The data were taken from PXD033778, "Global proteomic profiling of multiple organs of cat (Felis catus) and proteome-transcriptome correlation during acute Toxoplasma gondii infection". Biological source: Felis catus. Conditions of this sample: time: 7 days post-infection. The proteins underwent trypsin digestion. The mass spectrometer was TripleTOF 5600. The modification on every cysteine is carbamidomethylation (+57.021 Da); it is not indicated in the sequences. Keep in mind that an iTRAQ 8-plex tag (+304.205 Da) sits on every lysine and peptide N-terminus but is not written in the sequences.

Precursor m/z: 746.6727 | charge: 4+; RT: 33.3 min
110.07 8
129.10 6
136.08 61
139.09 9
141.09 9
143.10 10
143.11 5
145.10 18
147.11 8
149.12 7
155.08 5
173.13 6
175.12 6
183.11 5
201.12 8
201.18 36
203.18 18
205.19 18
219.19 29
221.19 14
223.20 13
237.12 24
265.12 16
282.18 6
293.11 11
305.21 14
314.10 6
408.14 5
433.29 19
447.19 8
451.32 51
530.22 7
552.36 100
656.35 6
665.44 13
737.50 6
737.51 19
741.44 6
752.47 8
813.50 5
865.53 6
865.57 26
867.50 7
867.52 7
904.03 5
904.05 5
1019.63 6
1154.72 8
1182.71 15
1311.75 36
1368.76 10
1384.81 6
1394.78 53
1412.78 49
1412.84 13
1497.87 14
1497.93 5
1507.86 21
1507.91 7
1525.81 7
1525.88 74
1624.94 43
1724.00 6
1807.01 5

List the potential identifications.
KQPGYETLVVTYEDSITK (high, 99%)

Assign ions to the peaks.
451.32 (y1 +K), 552.36 (y2 +T), 665.44 (y3 +I), 752.47 (y4 +S), 867.50 (y5 +D), 737.51 (b1 +K), 865.57 (b2 +Q), 433.29 (b2++), 1019.63 (b4 +PG), 1182.71 (b5 +Y), 1311.75 (b6 +E), 1412.78 (b7 +T), 1525.88 (b8 +L), 1624.94 (b9 +V), 1724.00 (b10 +V), 1394.78 (b7-H2O), 1507.86 (b8-H2O), 1807.01 (b11-H2O), 904.03 (b11-H2O++), 1497.87 (a8), 183.11 (internal VT-H2O), 201.12 (internal VT), 408.14 (internal YED), 136.08 (immonium Y), 305.21 (intact tag)

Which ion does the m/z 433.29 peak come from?
The signal at m/z 433.29 is annotated b2++: the first 2 residues (KQ), charge 2+.

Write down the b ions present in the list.
b1, b2, b4, b5, b6, b7, b8, b9 and b10.